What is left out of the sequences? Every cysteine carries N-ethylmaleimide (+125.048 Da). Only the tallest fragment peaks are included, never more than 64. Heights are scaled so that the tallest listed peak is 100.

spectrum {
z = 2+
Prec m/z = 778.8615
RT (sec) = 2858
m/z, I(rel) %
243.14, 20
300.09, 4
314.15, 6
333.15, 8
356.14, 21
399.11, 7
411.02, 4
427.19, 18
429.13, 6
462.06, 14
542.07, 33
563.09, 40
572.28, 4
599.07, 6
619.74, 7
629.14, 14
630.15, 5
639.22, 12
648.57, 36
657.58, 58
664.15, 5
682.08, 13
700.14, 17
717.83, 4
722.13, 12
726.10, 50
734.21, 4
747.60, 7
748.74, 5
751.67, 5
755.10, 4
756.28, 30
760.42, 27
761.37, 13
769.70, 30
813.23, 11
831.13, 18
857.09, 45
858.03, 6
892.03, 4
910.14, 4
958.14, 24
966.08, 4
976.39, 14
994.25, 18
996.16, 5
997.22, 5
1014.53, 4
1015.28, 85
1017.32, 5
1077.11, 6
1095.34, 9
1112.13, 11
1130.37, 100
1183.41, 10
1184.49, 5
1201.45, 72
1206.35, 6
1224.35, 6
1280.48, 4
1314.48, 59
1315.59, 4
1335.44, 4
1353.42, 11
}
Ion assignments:
y3	333.15
y4	462.06
y5	563.09
y6	726.10
y7	857.09
y7++	429.13
y8	958.14
y9	1015.28
y10	1130.37
y11	1201.45
y12	1314.48
y12++	657.58
y13++	722.13
b2	243.14
b3	356.14
b4	427.19
b5	542.07
b6	599.07
b7	700.14
b8	831.13
b9	994.25
b10	1095.34
b11	1224.35
b12	1353.42
y9-H2O	997.22
y11-H2O	1183.41
b7-H2O	682.08
b8-H2O	813.23
b9-H2O	976.39
b11-H2O	1206.35
b12-H2O	1335.44
a4	399.11
parent-H2O++	769.70
y7 M+1	858.03
y11-H2O M+1	1184.49
y12 M+1	1315.59
Peptide: LELADGTMYTEEGK [0.99]
Formula: C66H105N15O26S
Precursor mass error: +0.6 ppm
Backbone bonds with an ion: 12 of 13
Residues whose order the peaks leave open: G13-K14

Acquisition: Digest: trypsin. Acquisition details: instrument Orbitrap Fusion Lumos, fragmentation CID. Fragments were measured at unit resolution, so match them within 0.5 m/z.